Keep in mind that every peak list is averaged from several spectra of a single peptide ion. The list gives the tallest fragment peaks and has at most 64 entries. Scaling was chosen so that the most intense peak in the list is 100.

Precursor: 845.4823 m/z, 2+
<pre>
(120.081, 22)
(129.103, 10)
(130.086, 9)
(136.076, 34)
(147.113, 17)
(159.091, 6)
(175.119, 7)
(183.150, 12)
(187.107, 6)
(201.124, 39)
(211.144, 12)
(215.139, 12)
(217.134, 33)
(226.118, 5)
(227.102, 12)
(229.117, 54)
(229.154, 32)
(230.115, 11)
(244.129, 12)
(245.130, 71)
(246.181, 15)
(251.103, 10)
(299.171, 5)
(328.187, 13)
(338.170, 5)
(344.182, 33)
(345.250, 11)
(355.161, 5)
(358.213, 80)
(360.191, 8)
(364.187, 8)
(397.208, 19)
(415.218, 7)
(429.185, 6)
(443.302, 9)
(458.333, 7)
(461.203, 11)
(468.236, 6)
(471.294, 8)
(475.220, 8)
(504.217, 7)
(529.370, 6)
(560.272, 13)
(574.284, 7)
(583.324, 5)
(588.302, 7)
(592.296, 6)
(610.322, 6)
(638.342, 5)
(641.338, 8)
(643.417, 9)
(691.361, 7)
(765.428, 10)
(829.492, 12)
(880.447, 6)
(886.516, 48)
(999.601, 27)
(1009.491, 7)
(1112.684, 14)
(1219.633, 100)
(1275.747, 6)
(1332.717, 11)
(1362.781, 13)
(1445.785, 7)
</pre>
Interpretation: DLVSYLLGWNALVVK 99%
Modifications: none | Formula: C81H128N18O21 | Calculated monoisotopic mass: 1688.9501 Da | Bond coverage: 13 of 14 | Order not shown by the fragments: D1-L2
Identified fragments: b2 at 229.117, y8 at 886.516, a2 at 201.124, immonium Y at 136.076, y2-NH3 at 229.154, y9 at 999.601, b4-H2O at 397.208, y1 at 147.113, y2 at 246.181, y10 at 1112.684, b5-H2O at 560.272, b3 at 328.187, y12 at 1362.781, y7 at 829.492, y3 at 345.250, SY internal at 251.103, y1-H2O at 129.103, y6 at 643.417, y1-NH3 at 130.086, SYL internal at 364.187, b6 at 691.361, b4 at 415.218, y4 at 458.333, y11 at 1275.747, immonium W at 159.091, GWNA internal at 429.185, VS internal at 187.107, y5 at 529.370, NAL internal at 299.171

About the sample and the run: Material from Escherichia coli was analysed. How were the ions fragmented? By HCD.